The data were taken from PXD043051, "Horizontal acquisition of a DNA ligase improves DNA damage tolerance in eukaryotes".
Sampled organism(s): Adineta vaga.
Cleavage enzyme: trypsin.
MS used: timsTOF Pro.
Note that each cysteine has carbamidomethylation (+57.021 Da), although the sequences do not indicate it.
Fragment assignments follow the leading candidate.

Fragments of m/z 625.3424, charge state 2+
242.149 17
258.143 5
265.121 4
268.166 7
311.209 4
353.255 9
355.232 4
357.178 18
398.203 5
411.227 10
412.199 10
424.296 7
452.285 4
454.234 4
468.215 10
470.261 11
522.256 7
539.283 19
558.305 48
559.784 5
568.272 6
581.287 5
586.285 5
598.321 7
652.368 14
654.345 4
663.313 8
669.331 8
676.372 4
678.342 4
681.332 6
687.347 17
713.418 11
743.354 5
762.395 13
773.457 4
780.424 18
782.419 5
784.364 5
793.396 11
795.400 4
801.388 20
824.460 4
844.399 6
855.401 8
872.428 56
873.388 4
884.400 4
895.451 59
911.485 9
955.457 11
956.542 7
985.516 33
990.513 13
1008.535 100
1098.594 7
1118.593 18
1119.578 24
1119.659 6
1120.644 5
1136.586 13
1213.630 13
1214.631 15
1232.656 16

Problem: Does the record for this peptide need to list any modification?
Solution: Negative.

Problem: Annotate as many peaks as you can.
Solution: {"411.227": "y3 +TYK", "539.283": "y4 +Q", "652.368": "y5 +L", "780.424": "y6 +Q", "895.451": "y7 +D", "1008.535": "y8 +L", "1136.586": "y9 +Q", "242.149": "b2 +LQ", "355.232": "b3 +L", "470.261": "b4 +D", "598.321": "b5 +Q", "522.256": "y4-NH3", "990.513": "y8-H2O", "1118.593": "y9-H2O", "1119.578": "y9-NH3", "581.287": "b5-NH3", "265.121": "int TY", "357.178": "int QLD"}

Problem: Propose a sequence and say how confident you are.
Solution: LQLDQLQTYK
P(correct): 0.99

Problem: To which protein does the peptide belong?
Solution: Dynactin subunit 1 (VCS650_LOCUS36554, A0A815L2W6, Adineta steineri), residues 274 to 283; the same sequence is also encoded elsewhere (other genes: 5).

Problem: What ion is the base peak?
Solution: Ion y8 is the peak at m/z 1008.535: the last 8 residues (LDQLQTYK), charge 1+.

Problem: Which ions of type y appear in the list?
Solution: y3, y4, y5, y6, y7, y8 and y9.